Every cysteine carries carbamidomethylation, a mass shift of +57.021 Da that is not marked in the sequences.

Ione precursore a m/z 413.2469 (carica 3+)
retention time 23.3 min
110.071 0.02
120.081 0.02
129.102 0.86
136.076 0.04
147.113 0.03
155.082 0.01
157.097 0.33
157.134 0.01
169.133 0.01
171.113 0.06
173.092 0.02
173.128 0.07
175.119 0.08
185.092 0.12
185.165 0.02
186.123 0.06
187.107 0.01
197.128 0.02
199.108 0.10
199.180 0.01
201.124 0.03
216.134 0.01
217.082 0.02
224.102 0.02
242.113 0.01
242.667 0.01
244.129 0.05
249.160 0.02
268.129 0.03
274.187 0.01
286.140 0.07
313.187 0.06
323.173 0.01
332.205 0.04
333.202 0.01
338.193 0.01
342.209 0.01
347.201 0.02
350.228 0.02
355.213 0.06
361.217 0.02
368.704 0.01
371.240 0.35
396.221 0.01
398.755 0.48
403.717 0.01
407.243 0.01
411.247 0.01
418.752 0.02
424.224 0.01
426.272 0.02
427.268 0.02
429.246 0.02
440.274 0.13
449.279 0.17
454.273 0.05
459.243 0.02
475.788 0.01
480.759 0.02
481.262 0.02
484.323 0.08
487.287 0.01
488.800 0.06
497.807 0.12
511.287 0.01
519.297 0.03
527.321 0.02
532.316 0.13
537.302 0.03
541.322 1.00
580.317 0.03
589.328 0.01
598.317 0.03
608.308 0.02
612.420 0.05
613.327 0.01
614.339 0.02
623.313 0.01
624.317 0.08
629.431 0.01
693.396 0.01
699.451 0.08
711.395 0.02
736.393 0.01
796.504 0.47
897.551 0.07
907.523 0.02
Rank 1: GVSPTPSKIPVR, probability 99%
Modified residues: none | Formula: C55H96N16O16 | Calculated mass: 1236.7190 Da | Neutral mass: 1236.719 Da
Peak identities:
a2 129.102
b2 157.097
int(PV-CO) 169.133
int(PT-CO) 171.113
y1 175.119
int(SP) 185.092
y3(2+) 186.123
int(VS) 187.107
int(PV) 197.128
int(PT) 199.108
a3 216.134
y4(2+) 242.667
b3 244.129
int(SPT-H2O) 268.129
y2 274.187
int(SPT) 286.140
int(PSK) 313.187
b4-H2O 323.173
y9(3+) 332.205
y6(2+) 350.228
y10(3+) 361.217
b8-H2O(2+) 368.704
y3 371.240
y7(2+) 398.755
precursor-H2O(3+) 407.243
b5-H2O 424.224
int(PSKI) 426.272
y8-H2O(2+) 440.274
y8(2+) 449.279
y4 484.323
y9-H2O(2+) 488.800
y9(2+) 497.807
int(PTPSK) 511.287
b11(2+) 532.316
y10(2+) 541.322
b7-H2O 608.308
y5 612.420
y6 699.451
b8-H2O 736.393
y7 796.504
y8 897.551

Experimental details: Experimental condition: run type: standard. How were the ions fragmented? By HCD. Sample: chemically synthesised peptides.